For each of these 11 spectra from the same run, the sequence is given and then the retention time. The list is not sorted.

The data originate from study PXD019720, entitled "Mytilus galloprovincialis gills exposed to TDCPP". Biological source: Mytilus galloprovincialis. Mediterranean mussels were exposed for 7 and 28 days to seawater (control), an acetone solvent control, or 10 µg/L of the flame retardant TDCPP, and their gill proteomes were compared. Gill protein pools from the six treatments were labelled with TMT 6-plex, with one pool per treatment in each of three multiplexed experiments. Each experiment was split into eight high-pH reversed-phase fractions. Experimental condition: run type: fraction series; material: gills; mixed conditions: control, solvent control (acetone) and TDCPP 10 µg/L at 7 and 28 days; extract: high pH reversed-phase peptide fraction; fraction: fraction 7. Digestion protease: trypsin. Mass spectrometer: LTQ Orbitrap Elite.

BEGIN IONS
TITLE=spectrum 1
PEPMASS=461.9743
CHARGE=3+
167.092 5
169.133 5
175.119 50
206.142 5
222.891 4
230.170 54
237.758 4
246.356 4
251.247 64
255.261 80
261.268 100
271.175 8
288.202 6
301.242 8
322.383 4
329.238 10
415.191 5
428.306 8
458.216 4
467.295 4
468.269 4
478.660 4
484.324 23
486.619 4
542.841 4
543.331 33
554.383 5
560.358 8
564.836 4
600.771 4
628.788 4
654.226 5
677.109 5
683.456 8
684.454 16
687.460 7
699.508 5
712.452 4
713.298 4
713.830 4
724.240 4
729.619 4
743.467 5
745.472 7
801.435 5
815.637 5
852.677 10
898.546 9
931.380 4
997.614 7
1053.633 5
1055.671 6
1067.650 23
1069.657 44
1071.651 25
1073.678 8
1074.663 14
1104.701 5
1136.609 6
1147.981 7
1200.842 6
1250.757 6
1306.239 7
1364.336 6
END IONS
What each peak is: 175.119: y1+ +R, 288.202: y2+ +I, 484.324: y4+ +PV, 1055.671: y7+ +VDK[+229.1629], 329.238: b1+ +[+229.1629]-V, 428.306: b2+ +V, 543.331: b3+ +D, 271.175: y2-NH3+, 467.295: y4-NH3+, 301.242: a1+, 230.170: tag ion
Ranking:
  [+229.1629]-VVDK[+229.1629]PVIR (very high, 99%)
tR = 80.5 min

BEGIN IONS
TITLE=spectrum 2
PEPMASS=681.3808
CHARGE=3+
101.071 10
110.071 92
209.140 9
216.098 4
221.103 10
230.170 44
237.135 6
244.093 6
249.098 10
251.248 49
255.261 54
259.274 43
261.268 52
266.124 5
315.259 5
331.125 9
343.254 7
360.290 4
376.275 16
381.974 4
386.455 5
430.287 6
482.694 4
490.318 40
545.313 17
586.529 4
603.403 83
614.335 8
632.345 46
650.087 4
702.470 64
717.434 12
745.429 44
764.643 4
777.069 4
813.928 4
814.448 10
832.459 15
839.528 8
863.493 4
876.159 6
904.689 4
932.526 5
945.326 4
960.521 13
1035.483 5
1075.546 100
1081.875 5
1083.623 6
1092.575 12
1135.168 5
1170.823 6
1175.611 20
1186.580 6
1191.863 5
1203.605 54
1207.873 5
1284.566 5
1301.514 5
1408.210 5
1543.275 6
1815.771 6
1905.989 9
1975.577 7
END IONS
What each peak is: 376.275: y1+ +K[+229.1629], 490.318: y2+ +N, 603.403: y3+ +I, 702.470: y4+ +V, 839.528: y5+ +H, 343.254: b1+ +[+229.1629]-L, 430.287: b2+ +S, 545.313: b3+ +D, 632.345: b4+ +S, 745.429: b5+ +L, 832.459: b6+ +S, 960.521: b7+ +Q, 1075.546: b8+ +D, 1203.605: b9+ +Q, 614.335: b4-H2O+, 814.448: b6-H2O+, 1186.580: b9-NH3+, 315.259: a1+, 717.434: a5+, 932.526: a7+, 1175.611: a9+, 209.140: internal HV-CO, 216.098: internal SQ, 237.135: internal HV, 244.093: internal QD, 266.124: internal QH, 331.125: internal SQD, 101.071: immonium Q, 110.071: immonium H, 230.170: tag ion
Ranking:
  [+229.1629]-LSDSLSQDQHVINK[+229.1629] (very high, 99%)
tR = 104.5 min

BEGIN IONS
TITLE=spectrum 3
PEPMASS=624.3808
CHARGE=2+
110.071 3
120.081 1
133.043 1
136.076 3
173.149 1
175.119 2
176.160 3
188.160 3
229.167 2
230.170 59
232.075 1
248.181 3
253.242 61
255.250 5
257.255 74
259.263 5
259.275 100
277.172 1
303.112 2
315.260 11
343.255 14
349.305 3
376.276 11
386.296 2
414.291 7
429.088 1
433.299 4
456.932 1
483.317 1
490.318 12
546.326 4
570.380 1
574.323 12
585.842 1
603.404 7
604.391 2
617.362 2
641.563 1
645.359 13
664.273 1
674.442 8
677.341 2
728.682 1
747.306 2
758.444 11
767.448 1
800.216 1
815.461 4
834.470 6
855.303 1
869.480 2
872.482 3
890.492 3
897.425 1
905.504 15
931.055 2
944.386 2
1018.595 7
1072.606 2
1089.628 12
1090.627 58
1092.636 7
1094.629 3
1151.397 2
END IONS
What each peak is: 376.276: y1+ +K[+229.1629], 433.299: y2+ +G, 490.318: y3+ +G, 603.404: y4+ +L, 674.442: y5+ +A, 834.470: y6+ +C[+57.0215], 905.504: y7+ +A, 343.255: b1+ +[+229.1629]-L, 414.291: b2+ +A, 574.323: b3+ +C[+57.0215], 645.359: b4+ +A, 758.444: b5+ +L, 815.461: b6+ +G, 872.482: b7+ +G, 315.260: a1+, 386.296: a2+, 546.326: a3+, 617.362: a4+, 303.112: internal AC[+57.0215]A, 133.043: immonium C(cam), 230.170: tag ion
Ranking:
  [+229.1629]-LAC[+57.0215]ALGGK[+229.1629] (very high, 99%)
tR = 103.8 min

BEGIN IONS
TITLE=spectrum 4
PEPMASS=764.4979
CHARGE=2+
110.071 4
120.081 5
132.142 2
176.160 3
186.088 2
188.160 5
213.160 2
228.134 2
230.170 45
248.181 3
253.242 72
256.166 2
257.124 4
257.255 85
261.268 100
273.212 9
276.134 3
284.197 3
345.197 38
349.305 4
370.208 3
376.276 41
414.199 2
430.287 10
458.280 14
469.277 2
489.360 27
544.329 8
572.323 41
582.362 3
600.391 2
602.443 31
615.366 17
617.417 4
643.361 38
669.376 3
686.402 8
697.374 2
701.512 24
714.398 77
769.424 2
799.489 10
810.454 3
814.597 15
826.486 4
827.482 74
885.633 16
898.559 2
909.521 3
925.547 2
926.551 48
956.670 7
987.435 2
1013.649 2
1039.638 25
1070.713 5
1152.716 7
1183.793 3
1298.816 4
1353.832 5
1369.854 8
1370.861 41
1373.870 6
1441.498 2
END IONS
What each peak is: 376.276: y1+ +K[+229.1629], 489.360: y2+ +L, 602.443: y3+ +L, 701.512: y4+ +V, 814.597: y5+ +L, 885.633: y6+ +A, 956.670: y7+ +A, 1070.713: y8+ +N, 1183.793: y9+ +L, 345.197: b1+ +[+229.1629]-D, 458.280: b2+ +L, 572.323: b3+ +N, 643.361: b4+ +A, 714.398: b5+ +A, 827.482: b6+ +L, 926.551: b7+ +V, 1039.638: b8+ +L, 1152.716: b9+ +L, 697.374: b5-NH3+, 810.454: b6-NH3+, 909.521: b7-NH3+, 430.287: a2+, 544.329: a3+, 615.366: a4+, 686.402: a5+, 799.489: a6+, 898.559: a7+, 186.088: internal NA, 213.160: internal LV, 228.134: internal LN, 256.166: internal AAL, 257.124: internal NAA, 284.197: internal ALV, 370.208: internal LNAA, 230.170: tag ion
Ranking:
  [+229.1629]-DLNAALVLLK[+229.1629] (very high, 99%)
tR = 183.8 min

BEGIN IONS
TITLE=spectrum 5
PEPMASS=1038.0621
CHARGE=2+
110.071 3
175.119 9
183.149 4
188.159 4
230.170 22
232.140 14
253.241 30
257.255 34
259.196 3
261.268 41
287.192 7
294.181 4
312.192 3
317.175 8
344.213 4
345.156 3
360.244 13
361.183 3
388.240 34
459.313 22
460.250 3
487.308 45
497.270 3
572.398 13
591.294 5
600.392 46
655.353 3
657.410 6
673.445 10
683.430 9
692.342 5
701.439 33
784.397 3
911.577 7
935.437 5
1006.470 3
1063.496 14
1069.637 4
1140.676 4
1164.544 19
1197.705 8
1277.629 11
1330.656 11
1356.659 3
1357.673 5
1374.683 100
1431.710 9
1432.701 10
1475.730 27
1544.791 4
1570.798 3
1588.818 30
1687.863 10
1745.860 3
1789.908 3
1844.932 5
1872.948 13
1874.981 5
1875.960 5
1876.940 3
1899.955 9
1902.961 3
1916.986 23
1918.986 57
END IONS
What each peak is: 175.119: y1+ +R, 232.140: y2+ +G, 361.183: y3+ +E, 460.250: y4+ +V, 591.294: y5+ +M, 692.342: y6+ +T, 935.437: y8+ +GW, 1006.470: y9+ +A, 1063.496: y10+ +G, 1164.544: y11+ +T, 1277.629: y12+ +L, 1374.683: y13+ +P, 1475.730: y14+ +T, 1588.818: y15+ +L, 287.192: b1+ +[+229.1629]-G, 388.240: b2+ +T, 487.308: b3+ +V, 600.392: b4+ +L, 701.439: b5+ +T, 911.577: b7+ +PL, 1069.637: b9+ +TG, 1140.676: b10+ +A, 1197.705: b11+ +G, 1356.659: y13-H2O+, 1570.798: y15-H2O+, 683.430: b5-H2O+, 259.196: a1+, 360.244: a2+, 459.313: a3+, 572.398: a4+, 673.445: a5+, 294.181: internal LTP-H2O, 312.192: internal LTP, 345.156: internal GWT, 497.270: internal PLTGAG, 230.170: tag ion
Ranking:
  [+229.1629]-GTVLTPLTGAGWTMVEGR (very high, 99%)
tR = 178.9 min

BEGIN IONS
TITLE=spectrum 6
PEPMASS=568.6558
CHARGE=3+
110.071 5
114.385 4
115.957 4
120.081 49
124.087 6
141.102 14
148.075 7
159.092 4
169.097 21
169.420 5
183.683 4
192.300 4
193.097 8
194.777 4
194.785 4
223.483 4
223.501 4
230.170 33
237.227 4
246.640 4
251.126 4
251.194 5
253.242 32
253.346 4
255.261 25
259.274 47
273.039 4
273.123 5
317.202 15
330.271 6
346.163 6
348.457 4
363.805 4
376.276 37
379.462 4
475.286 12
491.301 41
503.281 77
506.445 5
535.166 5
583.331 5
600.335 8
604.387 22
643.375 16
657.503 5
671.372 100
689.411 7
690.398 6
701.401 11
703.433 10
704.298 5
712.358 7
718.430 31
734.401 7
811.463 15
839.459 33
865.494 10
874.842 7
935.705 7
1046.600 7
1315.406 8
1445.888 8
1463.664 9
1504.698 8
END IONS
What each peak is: 376.276: y1+ +K[+229.1629], 491.301: y2+ +D, 604.387: y3+ +L, 718.430: y4+ +N, 865.494: y5+ +F, 317.202: b1+ +[+229.1629]-S, 503.281: b2+ +W, 600.335: b3+ +P, 671.372: b4+ +A, 839.459: b6+ +PA, 701.401: y4-NH3+, 475.286: a2+, 643.375: a4+, 811.463: a6+, 141.102: internal PA-CO, 169.097: internal PA, 120.081: immonium F, 159.092: immonium W, 230.170: tag ion
Ranking:
  [+229.1629]-SWPAPAFNLDK[+229.1629] (very high, 99%)
tR = 159.7 min

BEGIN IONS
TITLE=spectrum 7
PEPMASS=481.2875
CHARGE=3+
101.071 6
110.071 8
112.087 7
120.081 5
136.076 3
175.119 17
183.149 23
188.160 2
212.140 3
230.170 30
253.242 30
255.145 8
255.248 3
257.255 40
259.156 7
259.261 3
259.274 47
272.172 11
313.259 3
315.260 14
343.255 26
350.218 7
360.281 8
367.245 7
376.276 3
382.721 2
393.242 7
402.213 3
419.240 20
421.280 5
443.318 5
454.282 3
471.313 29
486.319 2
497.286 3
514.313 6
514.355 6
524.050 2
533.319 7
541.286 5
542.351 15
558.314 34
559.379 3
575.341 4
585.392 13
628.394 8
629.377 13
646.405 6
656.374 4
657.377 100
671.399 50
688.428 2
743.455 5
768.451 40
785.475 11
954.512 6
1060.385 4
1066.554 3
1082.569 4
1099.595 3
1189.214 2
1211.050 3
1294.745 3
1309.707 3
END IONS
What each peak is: 175.119: y1+ +R, 272.172: y2+ +P, 419.240: y3+ +F, 575.341: y4+ +R, 688.428: y5+ +I, 785.475: y6+ +P, 393.242: y6++, 1099.595: y9+ +QAD, 343.255: b1+ +[+229.1629]-L, 471.313: b2+ +Q, 542.351: b3+ +A, 657.377: b4+ +D, 255.145: y2-NH3+, 402.213: y3-NH3+, 558.314: y4-NH3+, 671.399: y5-NH3+, 768.451: y6-NH3+, 954.512: y8-NH3+, 1082.569: y9-NH3+, 454.282: b2-NH3+, 315.260: a1+, 443.318: a2+, 514.355: a3+, 367.245: internal PIR, 514.313: internal PIRF, 101.071: immonium Q, 112.087: immonium R-NH3, 120.081: immonium F, 230.170: tag ion
Ranking:
  [+229.1629]-LQADPIRFPR (very high, 99%)
tR = 107.5 min

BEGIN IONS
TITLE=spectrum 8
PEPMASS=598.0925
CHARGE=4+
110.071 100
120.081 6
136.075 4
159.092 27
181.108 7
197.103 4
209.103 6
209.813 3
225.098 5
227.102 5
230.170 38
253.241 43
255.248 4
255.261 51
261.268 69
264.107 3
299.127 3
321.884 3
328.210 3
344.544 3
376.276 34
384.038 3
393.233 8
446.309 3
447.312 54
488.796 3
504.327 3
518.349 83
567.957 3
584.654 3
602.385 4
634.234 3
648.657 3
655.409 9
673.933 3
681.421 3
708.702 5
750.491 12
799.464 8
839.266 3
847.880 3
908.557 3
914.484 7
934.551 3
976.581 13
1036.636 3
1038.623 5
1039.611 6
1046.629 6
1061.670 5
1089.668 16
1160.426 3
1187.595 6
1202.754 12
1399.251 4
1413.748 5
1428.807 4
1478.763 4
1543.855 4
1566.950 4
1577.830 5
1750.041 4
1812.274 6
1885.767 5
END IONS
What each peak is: 376.276: y1+ +K[+229.1629], 447.312: y2+ +A, 518.349: y3+ +A, 655.409: y4+ +H, 328.210: y4++, 799.464: y6+ +GS, 914.484: y7+ +D, 1187.595: y9+ +WS, 393.233: b1+ +[+229.1629]-Y, 750.491: b2+ +K[+229.1629], 976.581: b4+ +PE, 488.796: b4++, 1089.668: b5+ +I, 1202.754: b6+ +I, 1061.670: a5+, 181.108: internal HA-CO, 197.103: internal SH-CO, 209.103: internal HA, 225.098: internal SH, 227.102: internal PE, 110.071: immonium H, 136.075: immonium Y, 159.092: immonium W, 230.170: tag ion
Ranking:
  [+229.1629]-YK[+229.1629]PEIIWSDGSHAAK[+229.1629] (very high, 99%)
tR = 109.3 min

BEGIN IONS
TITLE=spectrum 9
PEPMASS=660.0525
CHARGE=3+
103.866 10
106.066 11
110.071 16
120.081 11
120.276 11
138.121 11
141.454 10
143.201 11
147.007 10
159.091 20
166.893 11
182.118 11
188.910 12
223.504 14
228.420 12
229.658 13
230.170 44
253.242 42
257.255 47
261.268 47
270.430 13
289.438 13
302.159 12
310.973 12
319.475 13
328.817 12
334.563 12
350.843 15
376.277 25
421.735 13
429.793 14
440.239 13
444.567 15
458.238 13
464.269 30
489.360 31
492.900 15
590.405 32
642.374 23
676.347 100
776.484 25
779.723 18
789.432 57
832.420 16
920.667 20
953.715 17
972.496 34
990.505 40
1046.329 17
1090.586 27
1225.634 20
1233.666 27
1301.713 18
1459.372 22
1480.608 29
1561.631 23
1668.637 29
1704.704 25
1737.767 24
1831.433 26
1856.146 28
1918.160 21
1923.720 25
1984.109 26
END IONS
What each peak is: 376.277: y1+ +K[+229.1629], 489.360: y2+ +I, 590.405: y3+ +T, 776.484: y4+ +W, 464.269: b2+ +[+229.1629]-YA, 676.347: b4+ +PD, 789.432: b5+ +L, 990.505: b7+ +NS, 972.496: b7-H2O+, 159.091: immonium W, 230.170: tag ion
Ranking:
  [+229.1629]-YAPDLNSVIWTIK[+229.1629] (very high, 99%)
tR = 196.1 min

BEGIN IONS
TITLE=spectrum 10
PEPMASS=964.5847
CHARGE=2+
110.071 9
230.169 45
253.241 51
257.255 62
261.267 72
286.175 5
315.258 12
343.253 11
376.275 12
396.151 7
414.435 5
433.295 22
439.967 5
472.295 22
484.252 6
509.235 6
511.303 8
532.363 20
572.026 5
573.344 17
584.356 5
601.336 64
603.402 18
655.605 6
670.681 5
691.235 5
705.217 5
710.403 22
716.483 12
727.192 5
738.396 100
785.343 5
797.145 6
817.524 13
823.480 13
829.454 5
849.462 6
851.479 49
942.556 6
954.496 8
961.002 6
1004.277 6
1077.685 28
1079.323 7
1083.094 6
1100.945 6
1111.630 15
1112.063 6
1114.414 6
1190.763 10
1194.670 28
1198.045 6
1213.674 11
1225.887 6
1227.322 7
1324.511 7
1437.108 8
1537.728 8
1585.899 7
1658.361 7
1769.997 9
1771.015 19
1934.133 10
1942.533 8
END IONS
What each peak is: 376.275: y1+ +K[+229.1629], 433.295: y2+ +G, 532.363: y3+ +V, 603.402: y4+ +A, 716.483: y5+ +I, 817.524: y6+ +T, 1077.685: y8+ +LF, 1190.763: y9+ +I, 1585.899: y12+ +EEH, 343.253: b1+ +[+229.1629]-I, 472.295: b2+ +E, 601.336: b3+ +E, 738.396: b4+ +H, 851.479: b5+ +I, 1111.630: b7+ +LF, 1194.670: b8-H2O+, 315.258: a1+, 573.344: a3+, 710.403: a4+, 823.480: a5+, 286.175: internal TIA, 396.151: internal EEH, 509.235: internal EEHI, 511.303: internal HILF, 110.071: immonium H, 230.169: tag ion
Ranking:
  [+229.1629]-IEEHILFTIAVGK[+229.1629] (very high, 99%)
tR = 167.3 min

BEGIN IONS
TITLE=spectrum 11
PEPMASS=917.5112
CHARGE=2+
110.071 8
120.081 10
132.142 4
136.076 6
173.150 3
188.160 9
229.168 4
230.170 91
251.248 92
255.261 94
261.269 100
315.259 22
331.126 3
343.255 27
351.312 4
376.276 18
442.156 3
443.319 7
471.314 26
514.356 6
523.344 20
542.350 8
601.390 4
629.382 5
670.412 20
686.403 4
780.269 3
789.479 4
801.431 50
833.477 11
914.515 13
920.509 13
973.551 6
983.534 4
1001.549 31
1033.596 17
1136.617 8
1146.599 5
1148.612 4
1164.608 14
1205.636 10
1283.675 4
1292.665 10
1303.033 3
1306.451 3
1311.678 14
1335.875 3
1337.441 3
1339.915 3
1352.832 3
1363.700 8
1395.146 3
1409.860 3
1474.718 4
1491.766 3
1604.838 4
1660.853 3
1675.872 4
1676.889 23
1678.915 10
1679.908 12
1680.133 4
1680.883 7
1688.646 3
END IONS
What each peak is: 376.276: y1+ +K[+229.1629], 523.344: y2+ +F, 670.412: y3+ +F, 833.477: y4+ +Y, 920.509: y5+ +S, 1033.596: y6+ +L, 1148.612: y7+ +D, 1205.636: y8+ +G, 1292.665: y9+ +S, 1363.700: y10+ +A, 1491.766: y11+ +Q, 343.255: b1+ +[+229.1629]-L, 471.314: b2+ +Q, 542.350: b3+ +A, 629.382: b4+ +S, 686.403: b5+ +G, 801.431: b6+ +D, 914.515: b7+ +L, 1001.549: b8+ +S, 1164.608: b9+ +Y, 1311.678: b10+ +F, 983.534: b8-H2O+, 1146.599: b9-H2O+, 315.259: a1+, 443.319: a2+, 514.356: a3+, 601.390: a4+, 973.551: a8+, 1136.617: a9+, 331.126: internal ASGD, 120.081: immonium F, 136.076: immonium Y, 230.170: tag ion
Ranking:
  [+229.1629]-LQASGDLSYFFK[+229.1629] (very high, 99%)
tR = 181.7 min